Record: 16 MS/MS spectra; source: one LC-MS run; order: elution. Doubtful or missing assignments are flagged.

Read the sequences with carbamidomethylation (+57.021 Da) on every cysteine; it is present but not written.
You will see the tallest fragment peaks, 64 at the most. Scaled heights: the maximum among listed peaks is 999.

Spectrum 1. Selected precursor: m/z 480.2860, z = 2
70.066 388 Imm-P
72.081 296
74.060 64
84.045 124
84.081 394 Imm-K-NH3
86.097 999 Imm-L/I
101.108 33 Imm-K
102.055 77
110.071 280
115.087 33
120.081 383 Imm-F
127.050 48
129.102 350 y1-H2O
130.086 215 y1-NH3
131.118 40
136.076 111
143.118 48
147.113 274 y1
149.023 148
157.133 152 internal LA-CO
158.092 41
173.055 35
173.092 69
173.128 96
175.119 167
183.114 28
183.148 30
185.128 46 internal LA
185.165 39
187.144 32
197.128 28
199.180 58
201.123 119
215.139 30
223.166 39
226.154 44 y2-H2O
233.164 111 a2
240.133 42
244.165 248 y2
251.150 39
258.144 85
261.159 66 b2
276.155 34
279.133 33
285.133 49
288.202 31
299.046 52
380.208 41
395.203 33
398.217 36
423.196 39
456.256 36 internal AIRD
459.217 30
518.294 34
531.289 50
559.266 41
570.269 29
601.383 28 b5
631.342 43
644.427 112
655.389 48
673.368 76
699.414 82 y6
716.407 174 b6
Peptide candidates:
1) FLAIRDPK (confident)
Backbone bonds with an ion: 4 of 7
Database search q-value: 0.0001

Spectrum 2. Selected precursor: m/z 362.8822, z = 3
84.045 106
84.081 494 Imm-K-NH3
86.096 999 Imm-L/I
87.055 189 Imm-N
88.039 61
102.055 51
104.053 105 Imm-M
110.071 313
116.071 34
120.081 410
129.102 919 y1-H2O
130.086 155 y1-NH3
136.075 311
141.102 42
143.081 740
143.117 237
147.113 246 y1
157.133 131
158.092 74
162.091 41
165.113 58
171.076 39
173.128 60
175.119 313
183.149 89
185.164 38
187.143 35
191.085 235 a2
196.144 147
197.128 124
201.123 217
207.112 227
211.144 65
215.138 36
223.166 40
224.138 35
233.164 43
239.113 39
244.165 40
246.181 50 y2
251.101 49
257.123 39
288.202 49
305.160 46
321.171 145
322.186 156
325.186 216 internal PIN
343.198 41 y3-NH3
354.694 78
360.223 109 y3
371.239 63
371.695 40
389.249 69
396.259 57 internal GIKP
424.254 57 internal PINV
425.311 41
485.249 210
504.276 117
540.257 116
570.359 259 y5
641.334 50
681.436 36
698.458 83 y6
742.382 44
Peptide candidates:
1) SMGIKPINVK (confident)
Backbone bonds with an ion: 5 of 9
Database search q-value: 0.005
Protein match: Glycine amidinotransferase (A0A3Q0KNU0)

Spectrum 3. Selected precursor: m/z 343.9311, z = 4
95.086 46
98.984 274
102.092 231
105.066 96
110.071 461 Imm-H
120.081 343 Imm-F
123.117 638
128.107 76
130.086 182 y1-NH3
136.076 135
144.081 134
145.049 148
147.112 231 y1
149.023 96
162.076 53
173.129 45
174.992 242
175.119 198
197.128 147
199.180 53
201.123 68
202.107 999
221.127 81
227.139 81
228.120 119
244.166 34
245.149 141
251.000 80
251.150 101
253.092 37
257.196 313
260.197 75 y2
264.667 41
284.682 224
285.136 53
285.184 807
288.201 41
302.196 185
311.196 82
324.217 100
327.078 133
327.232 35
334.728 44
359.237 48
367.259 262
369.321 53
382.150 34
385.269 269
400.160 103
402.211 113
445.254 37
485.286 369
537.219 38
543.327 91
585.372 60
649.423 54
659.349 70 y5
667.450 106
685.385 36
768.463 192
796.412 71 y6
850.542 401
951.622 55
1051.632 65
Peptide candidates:
1) SQLTFHFDHLK (probable)
Backbone bonds with an ion: 4 of 10
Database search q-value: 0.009
Protein match: F-actin-capping protein subunit alpha (G4LVU9)

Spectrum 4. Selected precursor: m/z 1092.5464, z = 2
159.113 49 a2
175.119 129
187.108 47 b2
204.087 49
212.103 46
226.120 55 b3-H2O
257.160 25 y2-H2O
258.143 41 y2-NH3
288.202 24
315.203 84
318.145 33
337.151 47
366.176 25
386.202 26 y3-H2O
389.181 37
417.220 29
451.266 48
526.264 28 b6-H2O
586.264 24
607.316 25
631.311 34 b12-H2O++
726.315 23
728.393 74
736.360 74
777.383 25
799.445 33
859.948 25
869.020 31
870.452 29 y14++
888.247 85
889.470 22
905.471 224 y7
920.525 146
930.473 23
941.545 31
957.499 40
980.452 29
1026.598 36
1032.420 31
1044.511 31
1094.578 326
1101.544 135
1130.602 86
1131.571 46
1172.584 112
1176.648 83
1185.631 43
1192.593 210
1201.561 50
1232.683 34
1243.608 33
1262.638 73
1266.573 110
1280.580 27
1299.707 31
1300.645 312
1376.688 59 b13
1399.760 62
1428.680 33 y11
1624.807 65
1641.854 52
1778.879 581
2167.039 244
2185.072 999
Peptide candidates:
1) SVGNSVVIEQHEPQYLEQK (probable)
Backbone bonds with an ion: 5 of 18
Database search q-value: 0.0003
Protein match: Erythrocyte membrane protein, putative (A0A5K4F7L8)

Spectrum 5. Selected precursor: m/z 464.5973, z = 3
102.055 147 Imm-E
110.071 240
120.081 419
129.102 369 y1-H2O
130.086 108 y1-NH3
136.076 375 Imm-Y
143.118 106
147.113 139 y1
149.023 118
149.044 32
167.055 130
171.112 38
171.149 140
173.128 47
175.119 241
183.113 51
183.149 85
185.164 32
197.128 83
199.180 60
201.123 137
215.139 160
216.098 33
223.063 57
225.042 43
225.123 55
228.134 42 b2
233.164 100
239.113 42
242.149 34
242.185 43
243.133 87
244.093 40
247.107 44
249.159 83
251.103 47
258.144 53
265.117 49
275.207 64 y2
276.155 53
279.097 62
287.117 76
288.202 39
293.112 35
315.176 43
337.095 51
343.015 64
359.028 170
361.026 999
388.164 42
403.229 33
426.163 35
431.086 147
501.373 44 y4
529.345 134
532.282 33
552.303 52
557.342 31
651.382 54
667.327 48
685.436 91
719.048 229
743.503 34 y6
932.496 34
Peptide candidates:
1) LNEYEIELLKK (probable)
Backbone bonds with an ion: 5 of 10
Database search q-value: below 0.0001
Protein match: Malate dehydrogenase (G4VBJ0)

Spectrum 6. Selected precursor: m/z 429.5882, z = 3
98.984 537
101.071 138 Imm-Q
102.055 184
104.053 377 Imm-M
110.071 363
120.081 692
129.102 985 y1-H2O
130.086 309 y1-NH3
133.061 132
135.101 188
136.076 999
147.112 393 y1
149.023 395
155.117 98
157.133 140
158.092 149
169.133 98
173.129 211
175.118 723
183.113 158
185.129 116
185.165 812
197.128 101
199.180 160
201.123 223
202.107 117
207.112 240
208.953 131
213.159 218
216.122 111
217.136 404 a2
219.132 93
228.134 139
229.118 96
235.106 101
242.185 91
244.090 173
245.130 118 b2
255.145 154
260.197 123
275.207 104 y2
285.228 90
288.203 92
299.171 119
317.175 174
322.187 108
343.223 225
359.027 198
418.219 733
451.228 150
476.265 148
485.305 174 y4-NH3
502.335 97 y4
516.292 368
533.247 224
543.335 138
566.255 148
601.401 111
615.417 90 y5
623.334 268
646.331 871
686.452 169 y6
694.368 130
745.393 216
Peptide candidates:
1) MLDQLALNLKK (probable)
Backbone bonds with an ion: 6 of 10
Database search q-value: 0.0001
Protein match: Putative titin (G4V6G9)

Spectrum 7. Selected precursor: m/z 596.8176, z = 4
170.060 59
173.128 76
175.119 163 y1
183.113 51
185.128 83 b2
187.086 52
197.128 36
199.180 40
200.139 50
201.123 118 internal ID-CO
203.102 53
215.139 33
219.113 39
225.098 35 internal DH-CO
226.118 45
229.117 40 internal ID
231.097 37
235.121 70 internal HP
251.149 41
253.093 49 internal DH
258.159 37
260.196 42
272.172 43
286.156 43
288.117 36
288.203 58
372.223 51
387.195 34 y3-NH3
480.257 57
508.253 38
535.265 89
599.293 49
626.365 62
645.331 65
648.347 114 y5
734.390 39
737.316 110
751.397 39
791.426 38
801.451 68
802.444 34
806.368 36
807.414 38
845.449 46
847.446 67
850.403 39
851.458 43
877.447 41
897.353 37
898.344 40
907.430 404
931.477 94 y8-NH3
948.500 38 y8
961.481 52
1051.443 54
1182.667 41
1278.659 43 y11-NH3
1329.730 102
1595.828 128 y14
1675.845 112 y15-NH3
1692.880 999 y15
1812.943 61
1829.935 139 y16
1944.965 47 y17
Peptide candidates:
1) AIAAIDHPSNVYAIGSRPFTQR (probable)
Backbone bonds with an ion: 8 of 21
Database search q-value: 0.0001
Protein match: Small ribosomal subunit protein uS2 (A0A3Q0KTS6)

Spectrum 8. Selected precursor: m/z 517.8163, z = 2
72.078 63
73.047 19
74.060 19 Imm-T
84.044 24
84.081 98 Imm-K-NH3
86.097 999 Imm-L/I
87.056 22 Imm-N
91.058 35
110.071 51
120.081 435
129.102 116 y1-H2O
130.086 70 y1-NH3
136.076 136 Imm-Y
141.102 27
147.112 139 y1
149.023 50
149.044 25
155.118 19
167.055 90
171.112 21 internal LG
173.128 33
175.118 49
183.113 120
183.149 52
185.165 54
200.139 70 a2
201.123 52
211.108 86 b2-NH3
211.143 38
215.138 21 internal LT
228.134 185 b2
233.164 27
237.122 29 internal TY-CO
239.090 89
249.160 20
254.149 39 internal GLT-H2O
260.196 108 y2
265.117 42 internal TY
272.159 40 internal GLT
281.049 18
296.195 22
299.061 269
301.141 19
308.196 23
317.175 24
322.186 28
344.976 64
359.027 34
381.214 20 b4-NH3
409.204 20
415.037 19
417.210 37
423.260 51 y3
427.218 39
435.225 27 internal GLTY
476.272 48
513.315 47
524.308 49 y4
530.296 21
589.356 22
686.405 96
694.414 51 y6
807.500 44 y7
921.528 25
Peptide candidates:
1) LNLGLTYLK (confident)
Backbone bonds with an ion: 6 of 8
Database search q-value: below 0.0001

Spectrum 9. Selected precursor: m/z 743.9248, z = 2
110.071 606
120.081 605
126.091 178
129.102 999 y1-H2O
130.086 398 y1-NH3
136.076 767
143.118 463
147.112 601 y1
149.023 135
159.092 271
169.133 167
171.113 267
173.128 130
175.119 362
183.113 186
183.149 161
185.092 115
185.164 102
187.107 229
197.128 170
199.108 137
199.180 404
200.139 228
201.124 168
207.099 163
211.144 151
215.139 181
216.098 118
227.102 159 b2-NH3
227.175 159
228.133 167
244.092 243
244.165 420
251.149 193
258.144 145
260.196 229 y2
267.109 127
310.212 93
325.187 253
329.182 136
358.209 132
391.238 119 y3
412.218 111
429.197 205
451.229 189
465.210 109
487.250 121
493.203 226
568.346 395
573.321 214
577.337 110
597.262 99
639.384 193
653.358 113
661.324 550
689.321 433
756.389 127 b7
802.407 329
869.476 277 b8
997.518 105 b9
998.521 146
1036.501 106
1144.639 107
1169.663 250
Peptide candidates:
1) KDTPSNLLQVMLK (probable)
Backbone bonds with an ion: 6 of 12
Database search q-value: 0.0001

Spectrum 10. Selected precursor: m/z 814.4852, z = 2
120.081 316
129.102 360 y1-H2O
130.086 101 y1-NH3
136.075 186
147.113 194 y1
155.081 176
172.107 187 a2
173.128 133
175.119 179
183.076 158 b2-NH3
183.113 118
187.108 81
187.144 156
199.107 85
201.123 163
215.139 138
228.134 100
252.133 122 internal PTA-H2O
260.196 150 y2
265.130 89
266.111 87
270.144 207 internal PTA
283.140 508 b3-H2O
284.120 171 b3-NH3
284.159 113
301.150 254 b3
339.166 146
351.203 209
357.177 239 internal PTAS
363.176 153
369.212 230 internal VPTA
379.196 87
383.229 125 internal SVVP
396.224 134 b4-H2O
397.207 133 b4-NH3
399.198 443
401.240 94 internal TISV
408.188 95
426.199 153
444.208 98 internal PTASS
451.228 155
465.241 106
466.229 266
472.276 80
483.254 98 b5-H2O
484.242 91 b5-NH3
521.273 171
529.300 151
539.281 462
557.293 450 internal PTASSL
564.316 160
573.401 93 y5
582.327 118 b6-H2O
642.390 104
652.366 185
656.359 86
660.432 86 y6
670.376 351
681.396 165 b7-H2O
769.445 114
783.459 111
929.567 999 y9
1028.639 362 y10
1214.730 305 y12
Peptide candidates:
1) QATISVVPTASSLIIK (confident)
Backbone bonds with an ion: 8 of 15
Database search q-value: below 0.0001
Protein match: Large ribosomal subunit protein uL11 (G4V9G5)

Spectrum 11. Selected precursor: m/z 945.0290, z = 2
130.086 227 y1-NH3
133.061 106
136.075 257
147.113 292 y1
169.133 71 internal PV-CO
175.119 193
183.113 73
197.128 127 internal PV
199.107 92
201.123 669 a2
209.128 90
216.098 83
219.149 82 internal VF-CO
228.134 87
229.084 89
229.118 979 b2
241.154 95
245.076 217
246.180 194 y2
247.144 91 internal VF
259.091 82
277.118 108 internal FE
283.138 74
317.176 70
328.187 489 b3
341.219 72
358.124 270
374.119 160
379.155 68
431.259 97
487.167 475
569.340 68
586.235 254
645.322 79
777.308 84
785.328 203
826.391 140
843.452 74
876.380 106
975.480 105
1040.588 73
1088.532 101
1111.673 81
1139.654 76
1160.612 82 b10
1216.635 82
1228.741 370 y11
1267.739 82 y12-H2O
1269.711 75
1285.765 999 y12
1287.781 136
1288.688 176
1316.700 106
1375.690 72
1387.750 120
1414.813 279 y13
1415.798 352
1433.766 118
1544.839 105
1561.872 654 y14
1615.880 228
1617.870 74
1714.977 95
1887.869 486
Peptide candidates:
1) DLVFEGPFVRPVTSVVK (confident)
Backbone bonds with an ion: 8 of 16
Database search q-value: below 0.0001
Protein match: Putative vesicle-associated membrane protein (Vamp) (G4VKP4)

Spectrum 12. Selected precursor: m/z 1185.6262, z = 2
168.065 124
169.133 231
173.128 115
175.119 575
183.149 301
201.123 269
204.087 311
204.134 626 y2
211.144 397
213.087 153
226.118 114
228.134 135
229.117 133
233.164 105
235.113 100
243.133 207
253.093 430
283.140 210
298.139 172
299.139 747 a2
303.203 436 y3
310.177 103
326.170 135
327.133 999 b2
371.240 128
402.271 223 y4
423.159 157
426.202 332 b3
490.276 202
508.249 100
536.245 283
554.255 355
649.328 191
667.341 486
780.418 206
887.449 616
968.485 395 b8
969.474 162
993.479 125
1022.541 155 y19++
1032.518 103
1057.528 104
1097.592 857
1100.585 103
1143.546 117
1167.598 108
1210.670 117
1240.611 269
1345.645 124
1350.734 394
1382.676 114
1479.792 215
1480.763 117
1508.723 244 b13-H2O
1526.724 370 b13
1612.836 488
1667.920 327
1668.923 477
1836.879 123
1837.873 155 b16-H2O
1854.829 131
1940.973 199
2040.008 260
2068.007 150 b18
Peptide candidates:
1) YYVATDVRPTCSLLESLVVGK (probable)
Backbone bonds with an ion: 7 of 20
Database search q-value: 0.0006

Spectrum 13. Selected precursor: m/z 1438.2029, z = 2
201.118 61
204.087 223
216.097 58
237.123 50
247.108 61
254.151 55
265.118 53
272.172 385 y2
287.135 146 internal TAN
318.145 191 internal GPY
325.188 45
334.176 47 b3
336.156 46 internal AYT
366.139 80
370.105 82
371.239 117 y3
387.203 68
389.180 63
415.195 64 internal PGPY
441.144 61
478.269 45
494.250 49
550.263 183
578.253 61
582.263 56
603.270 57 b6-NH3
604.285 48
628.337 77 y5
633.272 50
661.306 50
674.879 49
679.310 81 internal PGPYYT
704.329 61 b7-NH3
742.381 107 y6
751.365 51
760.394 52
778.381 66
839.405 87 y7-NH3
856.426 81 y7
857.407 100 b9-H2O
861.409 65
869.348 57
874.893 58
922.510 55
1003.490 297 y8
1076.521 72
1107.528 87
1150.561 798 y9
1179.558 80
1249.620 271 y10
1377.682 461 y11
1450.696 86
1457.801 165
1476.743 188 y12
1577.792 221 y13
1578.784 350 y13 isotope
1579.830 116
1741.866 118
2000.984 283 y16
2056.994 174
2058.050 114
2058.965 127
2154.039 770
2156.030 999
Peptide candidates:
1) VAYTANTPGPYYTVQVFFNNQEVPR (confident)
Backbone bonds with an ion: 13 of 24
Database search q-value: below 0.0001

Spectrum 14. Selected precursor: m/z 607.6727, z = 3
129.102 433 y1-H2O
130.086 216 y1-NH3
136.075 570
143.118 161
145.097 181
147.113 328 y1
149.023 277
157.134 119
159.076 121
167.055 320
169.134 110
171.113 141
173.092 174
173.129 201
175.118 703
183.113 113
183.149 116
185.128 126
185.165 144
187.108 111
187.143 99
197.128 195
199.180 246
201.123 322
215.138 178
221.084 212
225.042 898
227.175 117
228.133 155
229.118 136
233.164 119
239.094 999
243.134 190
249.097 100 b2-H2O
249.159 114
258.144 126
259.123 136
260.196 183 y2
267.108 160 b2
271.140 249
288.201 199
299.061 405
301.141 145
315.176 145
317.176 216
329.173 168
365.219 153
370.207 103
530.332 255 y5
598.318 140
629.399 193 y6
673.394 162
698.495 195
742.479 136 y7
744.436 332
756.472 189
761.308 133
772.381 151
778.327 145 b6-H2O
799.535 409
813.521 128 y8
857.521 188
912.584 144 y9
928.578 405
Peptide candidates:
1) EHWNQTIVALVGNVLK (probable)
Backbone bonds with an ion: 8 of 15
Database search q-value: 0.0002
Protein match: Serine/threonine protein phosphatase 2A regulatory subunit (G4V7Y4)

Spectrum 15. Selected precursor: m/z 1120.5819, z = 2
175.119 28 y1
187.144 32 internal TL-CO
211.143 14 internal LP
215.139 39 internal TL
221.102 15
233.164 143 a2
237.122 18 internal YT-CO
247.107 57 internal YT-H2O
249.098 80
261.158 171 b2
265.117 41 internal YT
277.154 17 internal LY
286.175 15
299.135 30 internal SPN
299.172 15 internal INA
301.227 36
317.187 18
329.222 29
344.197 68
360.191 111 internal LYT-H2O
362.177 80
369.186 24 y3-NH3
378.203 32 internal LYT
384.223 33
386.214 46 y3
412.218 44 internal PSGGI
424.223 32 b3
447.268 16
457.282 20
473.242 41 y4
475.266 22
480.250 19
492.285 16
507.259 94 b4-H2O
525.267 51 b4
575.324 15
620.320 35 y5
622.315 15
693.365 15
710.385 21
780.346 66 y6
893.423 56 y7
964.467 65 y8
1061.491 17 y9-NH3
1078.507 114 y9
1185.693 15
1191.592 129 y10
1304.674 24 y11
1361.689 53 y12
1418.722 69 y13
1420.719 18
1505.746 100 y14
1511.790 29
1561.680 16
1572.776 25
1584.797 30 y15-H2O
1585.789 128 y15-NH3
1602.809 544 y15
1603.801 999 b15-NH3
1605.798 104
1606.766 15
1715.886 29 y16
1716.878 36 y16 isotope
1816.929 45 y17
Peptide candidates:
1) FLYTLPSGGIINALCFSPNR (confident)
Backbone bonds with an ion: 17 of 19
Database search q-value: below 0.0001

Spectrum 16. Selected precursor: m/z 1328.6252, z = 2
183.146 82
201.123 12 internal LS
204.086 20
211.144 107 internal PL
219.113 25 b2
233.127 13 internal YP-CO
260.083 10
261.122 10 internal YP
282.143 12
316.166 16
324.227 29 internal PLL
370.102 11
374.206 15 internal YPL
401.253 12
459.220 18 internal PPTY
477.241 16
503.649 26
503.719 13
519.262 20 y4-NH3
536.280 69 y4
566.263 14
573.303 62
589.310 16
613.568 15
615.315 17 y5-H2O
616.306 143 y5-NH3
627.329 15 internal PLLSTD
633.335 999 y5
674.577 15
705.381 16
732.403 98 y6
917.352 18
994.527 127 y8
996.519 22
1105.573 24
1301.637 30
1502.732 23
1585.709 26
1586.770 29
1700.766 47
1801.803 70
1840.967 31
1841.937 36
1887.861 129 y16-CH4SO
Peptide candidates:
1) AFYPLLSTDM(+15.99)FNMDYVVPPTYR (possible)
2) AFYPLLSTDMFNM(+15.99)DYVVPPTYR (unlikely)
Too few site-determining ions to place the modification firmly.

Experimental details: Species sampled: Schistosoma mansoni. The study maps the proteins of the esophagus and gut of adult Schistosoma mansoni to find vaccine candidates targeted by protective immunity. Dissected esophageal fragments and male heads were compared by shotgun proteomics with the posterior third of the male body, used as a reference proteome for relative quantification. Recorded for this sample: material: male head; time: adult, 45 days after mouse infection; sex: male. The protein sample was treated with trypsin for digestion.